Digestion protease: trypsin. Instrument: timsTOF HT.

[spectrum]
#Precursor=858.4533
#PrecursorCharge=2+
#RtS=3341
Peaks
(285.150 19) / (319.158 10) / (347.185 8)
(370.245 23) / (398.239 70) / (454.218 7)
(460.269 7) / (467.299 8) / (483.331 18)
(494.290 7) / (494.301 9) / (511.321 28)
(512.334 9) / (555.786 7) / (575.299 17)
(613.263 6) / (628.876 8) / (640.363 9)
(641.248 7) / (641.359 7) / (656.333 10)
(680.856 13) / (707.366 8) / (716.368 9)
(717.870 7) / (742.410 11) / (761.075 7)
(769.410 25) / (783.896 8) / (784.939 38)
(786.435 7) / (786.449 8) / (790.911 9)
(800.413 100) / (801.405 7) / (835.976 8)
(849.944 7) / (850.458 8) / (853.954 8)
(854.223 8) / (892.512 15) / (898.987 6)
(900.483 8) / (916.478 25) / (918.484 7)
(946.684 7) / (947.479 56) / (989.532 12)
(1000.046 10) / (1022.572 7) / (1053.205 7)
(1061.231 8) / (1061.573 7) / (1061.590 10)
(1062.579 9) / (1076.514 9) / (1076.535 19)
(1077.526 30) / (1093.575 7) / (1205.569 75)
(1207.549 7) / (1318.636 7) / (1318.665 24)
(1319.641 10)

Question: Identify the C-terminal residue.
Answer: Residue: lysine (K).

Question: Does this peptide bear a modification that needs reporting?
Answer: No.

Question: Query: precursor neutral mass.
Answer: 1714.892 Da = 2 × (m/z − 1.00728).

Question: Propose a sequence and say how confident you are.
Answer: GINLIEEFPQDIAEK [99%]

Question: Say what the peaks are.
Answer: 460.27 = y4; 575.30 = y5; 800.41 = y7; 947.48 = y8; 1076.54 = y9; 1205.57 = y10; 1318.67 = y11; 716.37 = y12^2; 285.15 = b3; 398.24 = b4; 511.32 = b5; 640.36 = b6; 769.41 = b7; 916.48 = b8; 707.37 = y12-H2O^2; 494.30 = b5-NH3; 370.25 = a4; 483.33 = a5; 849.94 = prec-NH3^2

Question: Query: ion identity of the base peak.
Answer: That's y7 at m/z 800.413, in other words the last 7 residues (PQDIAEK), charge 1+.

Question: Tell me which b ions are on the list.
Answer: b3, b4, b5, b6, b7 and b8.

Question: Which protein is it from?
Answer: threonine--tRNA ligase (NEF87_001418, A0ABY6HNP2), residues 62 to 76.

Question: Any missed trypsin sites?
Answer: Zero missed sites.